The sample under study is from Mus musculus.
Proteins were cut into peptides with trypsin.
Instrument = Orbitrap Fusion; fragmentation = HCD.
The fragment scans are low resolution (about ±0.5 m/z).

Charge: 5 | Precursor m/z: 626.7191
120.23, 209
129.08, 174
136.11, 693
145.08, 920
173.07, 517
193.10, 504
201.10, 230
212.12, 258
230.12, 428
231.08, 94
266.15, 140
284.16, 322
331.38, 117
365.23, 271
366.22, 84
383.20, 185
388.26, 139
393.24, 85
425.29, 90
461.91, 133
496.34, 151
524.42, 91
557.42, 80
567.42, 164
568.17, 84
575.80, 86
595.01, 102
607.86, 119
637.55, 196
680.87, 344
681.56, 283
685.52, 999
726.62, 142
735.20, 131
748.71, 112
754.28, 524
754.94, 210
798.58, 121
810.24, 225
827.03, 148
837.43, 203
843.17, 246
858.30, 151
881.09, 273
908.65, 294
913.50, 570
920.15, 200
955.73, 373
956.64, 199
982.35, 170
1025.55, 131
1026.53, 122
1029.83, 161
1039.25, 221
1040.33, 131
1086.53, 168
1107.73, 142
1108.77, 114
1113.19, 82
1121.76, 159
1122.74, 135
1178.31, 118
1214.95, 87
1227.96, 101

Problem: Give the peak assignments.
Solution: 284.16 is y2, 383.20 is y3, 496.34 is y4, 567.42 is y5, 681.56 is y6, 858.30 is y15 2+, 908.65 is y16 2+, 982.35 is y17 2+, 1039.25 is y18 2+, 1107.73 is y19 2+, 881.09 is y23 3+, 913.50 is y24 3+, 173.07 is b2, 230.12 is b3, 393.24 is b4, 129.08 is y1-H2O, 266.15 is y2-H2O, 212.12 is b3-H2O, 145.08 is a2, 1025.55 is a10, 365.23 is y3-H2O or a4, 120.23 is immonium F, 136.11 is immonium Y

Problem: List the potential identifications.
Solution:
1) TAGYPNVNVHNFTTSWRDGLAFNAIVHK (0.99)